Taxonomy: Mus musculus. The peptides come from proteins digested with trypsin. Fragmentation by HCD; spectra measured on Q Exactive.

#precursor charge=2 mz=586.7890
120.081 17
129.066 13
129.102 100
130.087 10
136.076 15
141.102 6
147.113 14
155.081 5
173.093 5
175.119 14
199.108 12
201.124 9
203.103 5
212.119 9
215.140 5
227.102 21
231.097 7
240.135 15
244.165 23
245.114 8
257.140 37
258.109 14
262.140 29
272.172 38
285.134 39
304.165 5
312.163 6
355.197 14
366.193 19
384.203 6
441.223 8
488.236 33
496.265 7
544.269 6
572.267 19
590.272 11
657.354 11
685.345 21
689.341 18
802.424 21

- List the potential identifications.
  HFVGMLPEKD (99%)

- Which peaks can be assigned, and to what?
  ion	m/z
immonium F	120.08
y2-17	245.11
a2	257.14
y2	262.14
b2	285.13
internal-FVG	304.17
internal-PEK	355.20
b3-18	366.19
b3	384.20
b4	441.22
y4	488.24
a5	544.27
b5	572.27
a6	657.35
b6	685.35

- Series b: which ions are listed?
  b2, b3, b4, b5 and b6.

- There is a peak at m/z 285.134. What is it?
  Peak at m/z 285.134, assigned b2: the first 2 residues (HF), charge 1+.

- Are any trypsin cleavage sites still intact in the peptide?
  The peptide has 1, after K9.